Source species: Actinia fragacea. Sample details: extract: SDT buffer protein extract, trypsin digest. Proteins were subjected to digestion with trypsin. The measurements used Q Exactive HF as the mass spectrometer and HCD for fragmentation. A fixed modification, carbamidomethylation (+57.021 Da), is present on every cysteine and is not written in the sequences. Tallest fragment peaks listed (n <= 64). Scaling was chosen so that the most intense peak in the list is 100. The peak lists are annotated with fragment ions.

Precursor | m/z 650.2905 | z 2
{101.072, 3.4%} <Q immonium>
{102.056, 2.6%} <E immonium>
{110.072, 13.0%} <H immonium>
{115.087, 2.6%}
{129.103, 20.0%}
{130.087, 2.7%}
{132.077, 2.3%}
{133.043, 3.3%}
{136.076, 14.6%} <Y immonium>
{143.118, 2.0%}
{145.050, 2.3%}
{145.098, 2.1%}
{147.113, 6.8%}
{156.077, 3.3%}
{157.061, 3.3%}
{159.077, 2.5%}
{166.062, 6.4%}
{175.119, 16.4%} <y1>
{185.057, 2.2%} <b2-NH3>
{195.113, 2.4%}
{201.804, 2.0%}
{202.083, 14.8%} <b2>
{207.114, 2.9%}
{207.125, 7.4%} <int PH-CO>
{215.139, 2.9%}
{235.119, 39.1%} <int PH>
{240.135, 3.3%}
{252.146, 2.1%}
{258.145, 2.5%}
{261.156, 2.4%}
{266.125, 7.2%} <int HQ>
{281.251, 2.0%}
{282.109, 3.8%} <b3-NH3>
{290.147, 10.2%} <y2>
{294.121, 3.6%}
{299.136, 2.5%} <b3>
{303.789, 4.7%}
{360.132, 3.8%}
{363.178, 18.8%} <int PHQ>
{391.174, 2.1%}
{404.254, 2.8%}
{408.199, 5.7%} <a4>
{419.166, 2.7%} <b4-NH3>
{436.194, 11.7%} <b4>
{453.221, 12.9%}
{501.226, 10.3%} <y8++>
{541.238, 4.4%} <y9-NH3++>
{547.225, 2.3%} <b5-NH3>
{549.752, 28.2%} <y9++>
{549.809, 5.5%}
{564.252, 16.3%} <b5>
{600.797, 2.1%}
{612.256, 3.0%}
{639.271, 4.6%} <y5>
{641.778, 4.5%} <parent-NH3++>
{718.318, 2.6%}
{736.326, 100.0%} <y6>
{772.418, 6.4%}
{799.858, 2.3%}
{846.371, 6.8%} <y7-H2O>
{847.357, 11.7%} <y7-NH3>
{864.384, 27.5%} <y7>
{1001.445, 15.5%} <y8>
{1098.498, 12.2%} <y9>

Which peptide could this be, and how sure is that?
SNPHQPGYEDR (confidence 99%)